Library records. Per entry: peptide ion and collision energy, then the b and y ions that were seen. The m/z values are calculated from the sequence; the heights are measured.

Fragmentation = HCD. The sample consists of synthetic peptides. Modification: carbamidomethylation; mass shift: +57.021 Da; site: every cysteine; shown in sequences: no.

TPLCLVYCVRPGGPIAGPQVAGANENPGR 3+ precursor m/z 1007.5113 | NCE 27
175.1190 (5) [y1]
199.1077 (42) [b2]
312.1918 (62) [b3]
329.1932 (17) [y3]
443.2361 (23) [y4]
472.2224 (73) [b4]
572.2787 (9) [y5]
585.3065 (74) [b5]
605.3022 (40) [y12(2+)]
631.8228 (24) [b10(2+)]
633.8129 (14) [y13(2+)]
669.3315 (12) [y14(2+)]
684.3749 (98) [b6]
686.3217 (15) [y6]
737.3707 (6) [b13(2+)]
757.3588 (12) [y7]
774.3999 (8) [y16(2+)]
802.9106 (5) [y17(2+)]
814.3802 (70) [y8]
842.4391 (28) [b15(2+)]
847.4382 (19) [b7]
877.9576 (33) [b16(2+)]
879.9478 (87) [y19(2+)]
885.4173 (91) [y9]
906.4684 (18) [b17(2+)]
957.9983 (100) [y20(2+)]
984.4857 (32) [y10]
1007.5325 (1000) [y21(2+)]
1019.0240 (13) [b19(2+)]
1068.5582 (20) [b20(2+)]
1087.5479 (143) [y22(2+)]
1104.0768 (16) [b21(2+)]
1106.5374 (19) [b9]
1112.5443 (9) [y11]
1168.1061 (6) [b23(2+)]
1169.0795 (350) [y23(2+)]
1209.5970 (24) [y12]
1218.6136 (216) [y24(2+)]
1262.6384 (47) [b10]
1266.6185 (51) [y13]
1275.1558 (169) [y25(2+)]
1289.6489 (11) [b25(2+)]
1337.6556 (26) [y14]
1346.6703 (11) [b26(2+)]
1355.1710 (155) [y26(2+)]
1411.7130 (56) [y27(2+)]
1683.8710 (8) [b15]
1754.9081 (7) [b16]
1758.8882 (13) [y19]
1811.9296 (8) [b17]

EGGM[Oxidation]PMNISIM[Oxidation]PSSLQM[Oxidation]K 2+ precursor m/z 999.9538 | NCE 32
147.1128 (66) [y1]
244.0928 (308) [b3]
294.1482 (195) [y2]
391.1282 (346) [b4]
422.2068 (139) [y3]
535.2908 (132) [y4]
619.2214 (88) [b6]
622.3229 (176) [y5]
709.3549 (66) [y6]
733.2643 (52) [b7]
804.8933 (107) [y14(2+)]
806.4077 (1000) [y7]
846.3484 (106) [b8]
953.4431 (319) [y8]
1066.5271 (129) [y9]
1153.5592 (477) [y10]
1266.6432 (135) [y11]
1380.6862 (84) [y12]
1608.7794 (87) [y14]

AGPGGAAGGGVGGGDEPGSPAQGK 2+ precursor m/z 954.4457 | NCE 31
129.0659 (10) [b2]
147.1128 (45) [y1]
204.1343 (207) [y2]
226.1186 (26) [b3]
283.1401 (172) [b4]
332.1928 (169) [y3]
340.1616 (197) [b5]
403.2299 (73) [y4]
411.1987 (398) [b6]
482.2358 (238) [b7]
500.2827 (1000) [y5]
539.2573 (101) [b8]
587.3148 (107) [y6]
596.2787 (78) [b9]
644.3362 (68) [y7]
653.3002 (92) [b10]
741.3890 (942) [y8]
752.3686 (185) [b11]
809.3900 (42) [b12]
813.3793 (23) [y20(2+)]
866.4115 (31) [b13]
870.4316 (208) [y9]
890.4164 (338) [y22(2+)]
918.9272 (52) [y23(2+)]
923.4330 (16) [b14]
985.4585 (43) [y10]
1038.4600 (72) [b15]
1042.4800 (55) [y11]
1099.5015 (130) [y12]
1156.5229 (409) [y13]
1167.5026 (126) [b16]
1255.5913 (77) [y14]
1312.6128 (95) [y15]
1321.5768 (17) [b18]
1369.6343 (114) [y16]
1408.6088 (89) [b19]
1426.6558 (296) [y17]
1497.6929 (134) [y18]
1568.7300 (31) [y19]
1625.7513 (20) [y20]
1682.7728 (26) [y21]
1704.7572 (20) [b22]

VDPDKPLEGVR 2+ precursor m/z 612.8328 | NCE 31
175.1190 (53) [y1]
215.1026 (55) [b2]
331.2088 (49) [y3]
335.6978 (13) [y6(2+)]
399.7452 (136) [y7(2+)]
427.1823 (7) [b4]
457.2587 (30) [y8(2+)]
460.2514 (24) [y4]
505.7851 (1000) [y9(2+)]
555.2773 (7) [b5]
563.2986 (139) [y10(2+)]
573.3355 (24) [y5]
670.3882 (647) [y6]
798.4832 (106) [y7]
894.4567 (4) [b8]
913.5101 (68) [y8]
1010.5629 (115) [y9]
1125.5898 (10) [y10]

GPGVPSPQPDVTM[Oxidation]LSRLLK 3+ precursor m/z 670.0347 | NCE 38
147.1128 (227) [y1]
155.0815 (585) [b2]
187.1441 (24) [y3(2+)]
212.1030 (1000) [b3]
260.1969 (80) [y2]
311.1714 (198) [b4]
373.2809 (35) [y3]
596.3419 (56) [y10(2+)]
616.4141 (69) [y5]
644.8683 (318) [y11(2+)]
729.4981 (63) [y6]
757.4240 (164) [y13(2+)]
800.9400 (38) [y14(2+)]
849.4664 (64) [y15(2+)]
876.5335 (30) [y7]
977.5812 (86) [y8]
1076.6497 (68) [y9]
1191.6765 (33) [y10]
1288.7294 (394) [y11]